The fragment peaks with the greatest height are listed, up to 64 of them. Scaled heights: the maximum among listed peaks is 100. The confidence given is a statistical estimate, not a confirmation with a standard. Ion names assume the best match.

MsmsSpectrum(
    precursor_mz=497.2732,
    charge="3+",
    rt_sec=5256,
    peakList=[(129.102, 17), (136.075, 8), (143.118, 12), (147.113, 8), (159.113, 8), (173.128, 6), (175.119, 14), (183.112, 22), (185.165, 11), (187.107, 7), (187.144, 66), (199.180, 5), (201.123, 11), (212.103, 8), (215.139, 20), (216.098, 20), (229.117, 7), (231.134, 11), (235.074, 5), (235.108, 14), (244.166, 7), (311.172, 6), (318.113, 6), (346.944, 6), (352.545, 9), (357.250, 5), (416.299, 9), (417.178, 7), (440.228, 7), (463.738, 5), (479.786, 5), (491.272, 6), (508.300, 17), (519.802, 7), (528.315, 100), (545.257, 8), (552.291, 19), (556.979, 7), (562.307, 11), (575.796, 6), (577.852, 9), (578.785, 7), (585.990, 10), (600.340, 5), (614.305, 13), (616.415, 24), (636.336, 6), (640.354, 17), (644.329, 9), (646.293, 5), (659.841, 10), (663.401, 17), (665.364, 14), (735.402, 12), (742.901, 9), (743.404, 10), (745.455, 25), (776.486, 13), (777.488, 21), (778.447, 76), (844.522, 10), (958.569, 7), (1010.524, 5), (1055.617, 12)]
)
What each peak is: y_1 at 175.12, y_3 at 416.30, y_5 at 616.42, y_6 at 745.46, y_7 at 844.52, y_8 at 958.57, y_8^2 at 479.79, y_9 at 1055.62, y_9^2 at 528.32, y_10^2 at 577.85, b_2 at 235.07, b_6 at 646.29, y_9-NH3^2 at 519.80, b_3-H2O at 318.11, b_4-H2O at 417.18, precursor-H2O^3 at 491.27, internal VPN at 311.17
ID: M[+15.9949]STVPNVESLIKR
Match probability: 99%
PTMs: oxidation on M1
Mass error: +0.5 ppm
Bond coverage: 9 of 12
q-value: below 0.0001
Order taken from the database: M1-S2, S9-L10, I11-K12

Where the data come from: Conditions of this sample: material: cell lysate; treatment: vehicle (DMSO); time: 4 h. Digestion enzyme: trypsin. The instrument in this experiment was Orbitrap Fusion.